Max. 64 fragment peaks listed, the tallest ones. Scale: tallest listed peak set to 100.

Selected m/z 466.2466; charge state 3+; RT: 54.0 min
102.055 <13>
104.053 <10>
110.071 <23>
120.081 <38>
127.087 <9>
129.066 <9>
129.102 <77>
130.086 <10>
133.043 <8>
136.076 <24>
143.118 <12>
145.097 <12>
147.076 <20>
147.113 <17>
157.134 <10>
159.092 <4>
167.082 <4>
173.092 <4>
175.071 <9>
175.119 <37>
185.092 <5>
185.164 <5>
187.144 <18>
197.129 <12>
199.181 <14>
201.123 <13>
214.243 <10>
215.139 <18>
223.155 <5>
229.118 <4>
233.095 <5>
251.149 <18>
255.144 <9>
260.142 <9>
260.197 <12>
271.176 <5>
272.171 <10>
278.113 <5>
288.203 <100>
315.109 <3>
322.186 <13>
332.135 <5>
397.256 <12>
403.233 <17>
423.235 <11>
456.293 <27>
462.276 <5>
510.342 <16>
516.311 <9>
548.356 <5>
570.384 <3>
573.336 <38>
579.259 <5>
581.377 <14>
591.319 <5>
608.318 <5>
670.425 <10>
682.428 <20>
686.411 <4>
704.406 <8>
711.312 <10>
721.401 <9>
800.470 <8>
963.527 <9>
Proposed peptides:
- SAM[Oxidation]KYNLGLDLR | 0.99
PTMs: oxidation on M3; Chemical formula: C60H101N17O19S; Theoretical neutral mass: 1395.7180 Da; Error: -0.0 ppm; Cleavages seen: 8 of 11; From protein: glutamate dehydrogenase [NAD(P)(+)] (DPMN_024306, A0A9D4LPJ0); Residues: 509-520; Protein's organism: Dreissena polymorpha
Explained peaks: 104.053 [M immonium]; 136.076 [Y immonium]; 175.119 [y1]; 271.176 [y2-NH3]; 278.113 [a3]; 288.203 [y2]; 403.233 [y3]; 516.311 [y4]; 573.336 [y5]; 579.259 [b5-H2O]; 686.411 [y6]; 711.312 [b6]; 800.470 [y7]; 963.527 [y8]

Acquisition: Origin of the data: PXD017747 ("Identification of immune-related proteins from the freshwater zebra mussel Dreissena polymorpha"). Sample source (organism): Dreissena polymorpha. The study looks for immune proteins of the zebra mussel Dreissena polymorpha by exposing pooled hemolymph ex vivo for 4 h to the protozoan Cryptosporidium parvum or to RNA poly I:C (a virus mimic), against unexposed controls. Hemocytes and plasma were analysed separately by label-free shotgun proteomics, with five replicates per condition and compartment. Proteolysis: trypsin. Acquisition was done on Q Exactive HF.